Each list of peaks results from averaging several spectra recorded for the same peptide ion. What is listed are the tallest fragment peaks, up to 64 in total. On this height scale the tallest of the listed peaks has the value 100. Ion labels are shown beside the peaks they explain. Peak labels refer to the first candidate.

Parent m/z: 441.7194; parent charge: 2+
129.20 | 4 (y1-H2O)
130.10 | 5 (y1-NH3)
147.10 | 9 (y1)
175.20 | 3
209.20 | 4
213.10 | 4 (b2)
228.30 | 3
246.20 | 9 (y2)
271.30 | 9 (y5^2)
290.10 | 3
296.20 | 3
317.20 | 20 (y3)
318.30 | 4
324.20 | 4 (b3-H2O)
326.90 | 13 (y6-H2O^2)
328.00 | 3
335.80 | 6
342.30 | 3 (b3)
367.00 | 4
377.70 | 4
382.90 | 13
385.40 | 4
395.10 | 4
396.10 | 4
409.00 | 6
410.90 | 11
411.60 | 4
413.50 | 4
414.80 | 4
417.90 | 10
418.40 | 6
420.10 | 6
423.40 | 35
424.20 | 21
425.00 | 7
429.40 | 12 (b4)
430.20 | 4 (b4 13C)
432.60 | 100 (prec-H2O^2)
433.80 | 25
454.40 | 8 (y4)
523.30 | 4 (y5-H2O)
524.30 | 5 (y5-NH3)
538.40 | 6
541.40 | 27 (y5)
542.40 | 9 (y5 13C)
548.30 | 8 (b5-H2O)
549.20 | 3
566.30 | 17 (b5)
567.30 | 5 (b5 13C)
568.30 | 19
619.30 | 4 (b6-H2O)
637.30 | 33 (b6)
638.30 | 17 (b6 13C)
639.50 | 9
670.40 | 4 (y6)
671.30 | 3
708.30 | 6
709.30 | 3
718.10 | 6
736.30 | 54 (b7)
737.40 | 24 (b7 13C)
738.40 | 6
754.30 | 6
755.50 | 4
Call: Q(pyro)TESHAVK
Posterior probability: 0.99
PTMs: cyclisation to pyroglutamate on Q1
Elemental formula: C37H59N11O14
Theoretical neutral mass: 881.4243 Da
Source protein: Uridine phosphorylase (udp, P12758)
Position in protein: 236-243

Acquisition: The sample analysed here came from Escherichia coli. Fragmentation used: CID. Fragment masses are of low resolution, good to about 0.5 m/z.